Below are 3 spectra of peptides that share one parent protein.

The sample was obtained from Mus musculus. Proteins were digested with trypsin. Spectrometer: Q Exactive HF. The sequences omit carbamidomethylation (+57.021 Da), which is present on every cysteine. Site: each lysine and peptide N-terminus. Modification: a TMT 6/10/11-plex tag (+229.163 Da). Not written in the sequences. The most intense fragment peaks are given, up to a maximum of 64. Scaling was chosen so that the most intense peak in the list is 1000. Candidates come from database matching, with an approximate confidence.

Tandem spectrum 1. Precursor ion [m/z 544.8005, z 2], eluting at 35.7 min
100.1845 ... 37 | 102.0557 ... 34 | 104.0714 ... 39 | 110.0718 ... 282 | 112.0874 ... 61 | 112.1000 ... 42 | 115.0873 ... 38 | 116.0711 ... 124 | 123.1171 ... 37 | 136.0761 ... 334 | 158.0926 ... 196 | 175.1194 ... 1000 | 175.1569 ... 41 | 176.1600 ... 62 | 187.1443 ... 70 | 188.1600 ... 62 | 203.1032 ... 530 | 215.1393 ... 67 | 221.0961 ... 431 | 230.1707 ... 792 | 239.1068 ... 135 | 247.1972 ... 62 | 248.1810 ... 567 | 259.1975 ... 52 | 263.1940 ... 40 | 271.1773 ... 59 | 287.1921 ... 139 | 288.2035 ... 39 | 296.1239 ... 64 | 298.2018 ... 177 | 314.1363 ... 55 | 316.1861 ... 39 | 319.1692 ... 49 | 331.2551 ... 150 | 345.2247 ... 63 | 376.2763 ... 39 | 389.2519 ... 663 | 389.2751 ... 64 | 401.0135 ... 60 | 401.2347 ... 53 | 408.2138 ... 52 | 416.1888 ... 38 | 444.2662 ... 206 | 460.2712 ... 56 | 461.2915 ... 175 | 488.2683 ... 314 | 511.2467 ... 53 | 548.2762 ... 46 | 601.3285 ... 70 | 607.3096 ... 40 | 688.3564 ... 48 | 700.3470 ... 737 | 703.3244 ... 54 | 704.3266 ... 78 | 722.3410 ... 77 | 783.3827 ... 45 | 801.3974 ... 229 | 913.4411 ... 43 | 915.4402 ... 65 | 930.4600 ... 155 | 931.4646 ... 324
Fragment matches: 175.1194 y1 +R, 288.2035 y2 +L, 389.2519 y3 +T, 601.3285 y5 +PD, 688.3564 y6 +S, 287.1921 b1 +G, 401.2347 b2 +N, 488.2683 b3 +S, 700.3470 b5 +PD, 801.3974 b6 +T, 158.0926 y1-NH3, 271.1773 y2-NH3, 783.3827 b6-H2O, 259.1975 a1, 460.2712 a3, 296.1239 PDT-H2O internal, 314.1363 PDT internal, 112.0874 imm R-NH3, 230.1707 tag ion
Sequences that fit:
  GNSPDTLR: confident

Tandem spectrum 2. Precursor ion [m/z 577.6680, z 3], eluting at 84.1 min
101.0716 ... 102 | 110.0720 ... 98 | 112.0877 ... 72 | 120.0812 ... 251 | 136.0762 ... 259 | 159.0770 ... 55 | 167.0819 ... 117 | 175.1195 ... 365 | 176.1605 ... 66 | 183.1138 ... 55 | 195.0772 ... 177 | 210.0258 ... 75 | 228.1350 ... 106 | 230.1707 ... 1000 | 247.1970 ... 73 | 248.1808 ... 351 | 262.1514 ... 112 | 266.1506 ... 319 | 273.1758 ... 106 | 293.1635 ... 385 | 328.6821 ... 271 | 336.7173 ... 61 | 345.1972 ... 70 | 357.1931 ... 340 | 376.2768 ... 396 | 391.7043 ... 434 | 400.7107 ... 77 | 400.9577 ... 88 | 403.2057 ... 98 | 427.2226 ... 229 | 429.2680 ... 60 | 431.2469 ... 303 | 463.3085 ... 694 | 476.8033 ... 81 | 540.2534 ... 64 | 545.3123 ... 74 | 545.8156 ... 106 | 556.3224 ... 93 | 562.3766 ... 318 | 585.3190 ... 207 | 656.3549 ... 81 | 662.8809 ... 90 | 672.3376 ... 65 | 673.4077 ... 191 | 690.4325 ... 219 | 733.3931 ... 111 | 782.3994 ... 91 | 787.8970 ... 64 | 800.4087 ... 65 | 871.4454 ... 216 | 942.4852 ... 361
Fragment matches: 376.2768 y1 +K, 463.3085 y2 +S, 562.3766 y3 +V, 690.4325 y4 +Q, 431.2469 b2 +SN, 585.3190 b4 +PG, 656.3549 b5 +A, 800.4087 b7 +GS, 871.4454 b8 +A, 942.4852 b9 +A, 273.1758 y3-NH3²⁺, 673.4077 y4-NH3, 336.7173 y4-H2O²⁺, 782.3994 b7-H2O, 101.0716 imm Q, 230.1707 tag ion
Sequences that fit:
  SNPGAGSAAVQVSK: confident

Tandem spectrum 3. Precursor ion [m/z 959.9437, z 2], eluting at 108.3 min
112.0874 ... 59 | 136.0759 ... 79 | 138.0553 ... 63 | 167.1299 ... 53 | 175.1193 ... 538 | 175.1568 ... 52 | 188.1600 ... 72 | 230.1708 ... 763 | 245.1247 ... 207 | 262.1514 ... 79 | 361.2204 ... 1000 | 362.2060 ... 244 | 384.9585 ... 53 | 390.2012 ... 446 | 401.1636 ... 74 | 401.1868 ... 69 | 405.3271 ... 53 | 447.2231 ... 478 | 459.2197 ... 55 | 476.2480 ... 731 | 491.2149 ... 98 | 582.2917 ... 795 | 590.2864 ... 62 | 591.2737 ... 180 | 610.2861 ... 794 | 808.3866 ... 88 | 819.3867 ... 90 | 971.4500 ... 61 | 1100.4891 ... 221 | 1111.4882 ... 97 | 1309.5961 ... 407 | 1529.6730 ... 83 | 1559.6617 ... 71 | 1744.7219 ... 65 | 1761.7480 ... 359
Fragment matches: 175.1193 y1 +R, 262.1514 y2 +S, 361.2204 y3 +V, 476.2480 y4 +D, 591.2737 y5 +D, 819.3867 y7 +VE, 1111.4882 y9 +YE, 1309.5961 y11 +PT, 1529.6730 y13 +GY, 390.2012 b1 +C, 447.2231 b2 +G, 610.2861 b3 +Y, 808.3866 b5 +PT, 971.4500 b6 +Y, 1100.4891 b7 +E, 245.1247 y2-NH3, 459.2197 y4-NH3, 401.1868 y7-H2O²⁺, 362.2060 a1, 582.2917 a3, 491.2149 PTYE internal, 590.2864 PTYEV internal, 112.0874 imm R-NH3, 136.0759 imm Y, 230.1708 tag ion
Sequences that fit:
  CGYPTYEVEDDVSR: confident

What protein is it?
Chymotrypsin-like elastase family member 2A (Cela2a, P05208).

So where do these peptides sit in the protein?
CGYPTYEVEDDVSR (17-30), SNPGAGSAAVQVSK (93-106), GNSPDTLR (169-176).

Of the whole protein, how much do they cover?
36 of 271 residues; coverage 13%.